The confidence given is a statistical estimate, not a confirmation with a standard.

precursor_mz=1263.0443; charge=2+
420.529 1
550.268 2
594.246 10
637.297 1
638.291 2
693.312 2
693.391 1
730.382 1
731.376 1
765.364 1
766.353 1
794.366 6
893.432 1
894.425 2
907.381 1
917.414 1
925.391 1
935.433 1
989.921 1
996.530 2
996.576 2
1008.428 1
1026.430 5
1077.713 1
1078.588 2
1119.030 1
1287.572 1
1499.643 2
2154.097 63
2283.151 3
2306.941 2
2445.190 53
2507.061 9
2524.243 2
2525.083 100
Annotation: 594.246: y5, 693.312: y6, 794.366: y7, 893.432: y8, 1287.572: y12, 1499.643: y14, 550.268: b5, 637.297: b6, 765.364: b7, 925.391: b8, 1026.430: b9, 2306.941: y21-H2O, 907.381: b8-H2O, 1008.428: b9-H2O, 2525.083: prec
Best candidate: SIFAMSQC[+57.0215]TPDSSGYVTVGC[+57.0215]MAR (prob. 90%)
Chemical formula: C104H165N29O36S4; Monoisotopic mass: 2524.0855 Da; Cleavages seen: 10 of 22; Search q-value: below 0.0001; Protein: Uncharacterized protein LOC113047280 isoform X1 (LOC113047280, A0A6P6JZJ7); Location: 147-169; Neutral mass: 2524.074 Da

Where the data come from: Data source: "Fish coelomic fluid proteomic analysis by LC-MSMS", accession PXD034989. The digesting enzyme was trypsin. Instrument: timsTOF Pro.